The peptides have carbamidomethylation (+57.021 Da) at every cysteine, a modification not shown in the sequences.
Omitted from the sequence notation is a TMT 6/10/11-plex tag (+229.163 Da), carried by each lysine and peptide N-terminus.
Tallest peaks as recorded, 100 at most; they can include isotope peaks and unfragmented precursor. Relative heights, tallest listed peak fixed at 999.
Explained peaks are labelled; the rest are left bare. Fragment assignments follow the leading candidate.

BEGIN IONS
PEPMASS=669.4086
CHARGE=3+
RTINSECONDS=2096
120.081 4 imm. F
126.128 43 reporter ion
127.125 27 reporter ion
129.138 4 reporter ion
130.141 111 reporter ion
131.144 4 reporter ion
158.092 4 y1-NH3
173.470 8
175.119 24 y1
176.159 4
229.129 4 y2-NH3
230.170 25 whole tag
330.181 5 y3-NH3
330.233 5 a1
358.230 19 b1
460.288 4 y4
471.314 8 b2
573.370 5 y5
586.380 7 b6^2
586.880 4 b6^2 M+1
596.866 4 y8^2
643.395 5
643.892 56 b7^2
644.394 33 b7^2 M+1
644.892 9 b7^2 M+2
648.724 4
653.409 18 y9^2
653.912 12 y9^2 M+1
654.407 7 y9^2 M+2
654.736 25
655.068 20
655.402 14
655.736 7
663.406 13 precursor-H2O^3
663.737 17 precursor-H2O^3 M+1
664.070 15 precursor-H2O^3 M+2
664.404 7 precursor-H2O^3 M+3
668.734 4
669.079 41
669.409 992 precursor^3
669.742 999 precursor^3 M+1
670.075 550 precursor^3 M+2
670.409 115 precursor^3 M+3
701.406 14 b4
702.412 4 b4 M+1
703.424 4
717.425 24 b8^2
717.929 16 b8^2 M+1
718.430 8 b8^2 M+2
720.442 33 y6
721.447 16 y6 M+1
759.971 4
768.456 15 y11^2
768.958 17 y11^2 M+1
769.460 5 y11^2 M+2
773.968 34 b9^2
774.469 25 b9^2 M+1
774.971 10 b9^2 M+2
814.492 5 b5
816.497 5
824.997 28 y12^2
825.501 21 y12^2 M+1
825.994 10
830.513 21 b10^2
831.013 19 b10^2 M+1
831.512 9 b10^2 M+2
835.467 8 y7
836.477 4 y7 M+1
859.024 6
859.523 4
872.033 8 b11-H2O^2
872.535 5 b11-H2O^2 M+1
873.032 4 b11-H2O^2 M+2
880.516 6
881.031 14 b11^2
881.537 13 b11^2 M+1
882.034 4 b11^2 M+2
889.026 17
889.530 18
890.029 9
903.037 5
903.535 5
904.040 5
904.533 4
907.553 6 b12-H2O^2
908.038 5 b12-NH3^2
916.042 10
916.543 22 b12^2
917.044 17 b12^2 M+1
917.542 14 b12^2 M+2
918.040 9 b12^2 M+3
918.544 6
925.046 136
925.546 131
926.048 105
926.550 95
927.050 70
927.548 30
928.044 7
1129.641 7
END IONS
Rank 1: QITEIKDFLLTAR
Confidence: 0.99
Mods: only the fixed ones
Chemical formula: C86[13C]8H158N20[15N]2O25
Monoisotopic mass: 2005.1978 Da
Mass error: +3.1 ppm
Matched intensity: 81%
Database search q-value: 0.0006
Source protein: 60S ribosomal protein L38 (CHLRE_07g325746v5, Q8GUQ9)
Taxon: Chlamydomonas reinhardtii
Neutral mass: 2005.204 Da
Residues the ladder does not order: T3-E4

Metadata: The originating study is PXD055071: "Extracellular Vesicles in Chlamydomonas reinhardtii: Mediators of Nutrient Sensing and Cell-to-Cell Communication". The biological source of the sample is Chlamydomonas reinhardtii. Digest: trypsin. Measured on Orbitrap Fusion (HCD).